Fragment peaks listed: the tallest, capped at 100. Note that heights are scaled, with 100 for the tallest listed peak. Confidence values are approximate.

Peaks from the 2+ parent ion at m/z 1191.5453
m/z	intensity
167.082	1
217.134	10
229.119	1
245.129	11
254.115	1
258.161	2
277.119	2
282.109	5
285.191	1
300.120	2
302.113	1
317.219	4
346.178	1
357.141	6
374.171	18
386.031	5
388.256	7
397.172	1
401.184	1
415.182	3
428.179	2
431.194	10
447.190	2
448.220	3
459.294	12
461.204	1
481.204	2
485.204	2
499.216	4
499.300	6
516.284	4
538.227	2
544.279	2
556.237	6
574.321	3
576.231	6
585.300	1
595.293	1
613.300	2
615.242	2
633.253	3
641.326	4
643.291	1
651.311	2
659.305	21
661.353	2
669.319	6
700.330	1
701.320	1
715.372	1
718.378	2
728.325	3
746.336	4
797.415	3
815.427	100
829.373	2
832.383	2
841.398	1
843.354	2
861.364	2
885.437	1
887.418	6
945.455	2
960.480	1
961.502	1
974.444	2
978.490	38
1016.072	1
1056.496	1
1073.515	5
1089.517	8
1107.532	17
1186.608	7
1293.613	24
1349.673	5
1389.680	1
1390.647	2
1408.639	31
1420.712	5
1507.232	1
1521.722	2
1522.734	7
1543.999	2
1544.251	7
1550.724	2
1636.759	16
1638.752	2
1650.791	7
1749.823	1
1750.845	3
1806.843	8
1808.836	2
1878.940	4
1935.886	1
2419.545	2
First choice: DSPFEGLDIDWEYPGSDAAGIK
Estimated confidence: 99%
PTMs: none; Formula: C107H152N24O38; Monoisotopic mass: 2381.0699 Da; Mass error: +2.6 ppm; Share of listed intensity explained: 74%; Cleavages seen: 17 of 21; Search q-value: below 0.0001; Neutral mass: 2381.076 Da
Ion assignments: {"815.427": "y(9)", "978.490": "y(10)", "1408.639": "y(13)", "1293.613": "y(12)", "659.305": "int(PFEGLD)", "374.171": "int(PFE)", "1107.532": "y(11)", "1636.759": "y(15)", "459.294": "y(5)", "245.129": "int(PF)", "217.134": "int(PF-CO)", "431.194": "int(PFEG)", "1806.843": "y(17)", "1089.517": "y(11)-H2O", "388.256": "y(4)", "357.141": "int(PGSD)", "576.231": "b(5)", "282.109": "b(3)-H2O", "499.216": "int(PGSDAA)", "317.219": "y(3)", "746.336": "b(7)", "574.321": "y(6)", "415.182": "int(EGLD)", "633.253": "b(6)", "797.415": "y(9)-H2O", "728.325": "b(7)-H2O", "428.179": "int(PGSDA)", "615.242": "b(6)-H2O", "1521.722": "y(14)", "300.120": "b(3)", "544.279": "int(PFEGL)", "447.190": "b(4)", "974.444": "b(9)", "718.378": "y(8)", "861.364": "b(8)", "277.119": "int(FE)", "843.354": "b(8)-H2O", "661.353": "y(7)", "1749.823": "y(16)", "1935.886": "y(18)", "229.119": "int(LD)", "461.204": "int(SPFE)", "960.480": "y(10)-H2O", "302.113": "int(DW)"}

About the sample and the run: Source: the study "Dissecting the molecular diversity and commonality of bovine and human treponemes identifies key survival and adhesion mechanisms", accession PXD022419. Recorded for this sample: organism: Treponema phagedenis; material: cell pellet. Protein digestion was performed with trypsin. The spectra were recorded on Q Exactive.